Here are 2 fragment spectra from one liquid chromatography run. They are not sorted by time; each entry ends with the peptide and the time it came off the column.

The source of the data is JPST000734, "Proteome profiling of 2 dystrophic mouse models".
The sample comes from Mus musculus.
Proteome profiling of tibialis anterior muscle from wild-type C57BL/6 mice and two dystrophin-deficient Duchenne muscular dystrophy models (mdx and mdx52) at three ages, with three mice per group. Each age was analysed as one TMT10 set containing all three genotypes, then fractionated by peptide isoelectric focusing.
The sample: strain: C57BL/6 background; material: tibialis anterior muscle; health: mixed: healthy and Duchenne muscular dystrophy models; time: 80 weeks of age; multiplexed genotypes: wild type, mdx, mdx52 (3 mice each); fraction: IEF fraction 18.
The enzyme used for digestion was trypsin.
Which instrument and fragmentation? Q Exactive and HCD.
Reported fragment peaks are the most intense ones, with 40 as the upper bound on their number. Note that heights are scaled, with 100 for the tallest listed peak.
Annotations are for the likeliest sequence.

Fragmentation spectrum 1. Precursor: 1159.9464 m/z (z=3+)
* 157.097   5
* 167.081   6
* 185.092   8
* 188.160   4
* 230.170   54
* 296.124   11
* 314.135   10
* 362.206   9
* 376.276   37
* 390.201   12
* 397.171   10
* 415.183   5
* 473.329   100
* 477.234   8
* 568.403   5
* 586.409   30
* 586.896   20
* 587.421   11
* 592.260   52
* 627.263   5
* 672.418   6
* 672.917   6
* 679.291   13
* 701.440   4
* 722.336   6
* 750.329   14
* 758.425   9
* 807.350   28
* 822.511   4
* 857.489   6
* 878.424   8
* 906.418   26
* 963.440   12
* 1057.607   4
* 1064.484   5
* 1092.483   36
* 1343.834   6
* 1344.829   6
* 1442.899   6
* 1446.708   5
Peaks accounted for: y1 (376.276) | y2 (473.329) | y3 (586.409) | y4 (701.440) | y8 (1343.834) | y8^2 (672.418) | y9 (1442.899) | b1 (390.201) | b2 (477.234) | b3 (592.260) | b4 (679.291) | b5 (750.329) | b6 (807.350) | b7 (906.418) | b8 (963.440) | b9 (1092.483) | b24^2 (1446.708) | y3-H2O (568.403) | a1 (362.206) | a5 (722.336) | a7 (878.424) | a9 (1064.484) | internal GV (157.097) | internal PS-H2O (167.081) | internal PS (185.092) | internal EPS-H2O (296.124) | internal EPS (314.135) | internal PSET (415.183) | tag ion (230.170) | y8^2+i (672.917) | y8+i (1344.829)
Suggested sequence: [TMT6plex]-C[Carbamidomethyl]SN[Deamidated]SAGVGEPSETTEVTVVGDK[TMT6plex]LDIPK[TMT6plex] (99%)
RT: 50.3 min

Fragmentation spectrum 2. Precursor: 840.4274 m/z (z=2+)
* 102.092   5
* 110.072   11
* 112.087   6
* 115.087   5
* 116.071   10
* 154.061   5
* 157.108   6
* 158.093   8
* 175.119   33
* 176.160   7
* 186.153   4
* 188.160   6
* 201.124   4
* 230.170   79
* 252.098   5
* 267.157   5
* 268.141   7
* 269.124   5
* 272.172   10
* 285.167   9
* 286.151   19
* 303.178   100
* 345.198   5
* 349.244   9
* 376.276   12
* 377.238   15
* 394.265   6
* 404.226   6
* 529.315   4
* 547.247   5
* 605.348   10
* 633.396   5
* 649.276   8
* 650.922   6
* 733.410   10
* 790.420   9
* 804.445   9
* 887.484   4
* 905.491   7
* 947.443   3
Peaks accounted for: y1 (175.119) | y2 (303.178) | y4 (547.247) | y8 (947.443) | b1 (377.238) | b2 (605.348) | b3 (733.410) | b4 (804.445) | b5 (905.491) | y1-H2O (157.108) | y1-NH3 (158.093) | y2-H2O (285.167) | y2-NH3 (286.151) | b5-H2O (887.484) | a1 (349.244) | internal TV (201.124) | immonium R-NH3 (112.087) | tag ion (230.170)
Suggested sequence: [TMT6plex]-FK[Succinyl]QATVEEDQR (90%)
RT: 32.6 min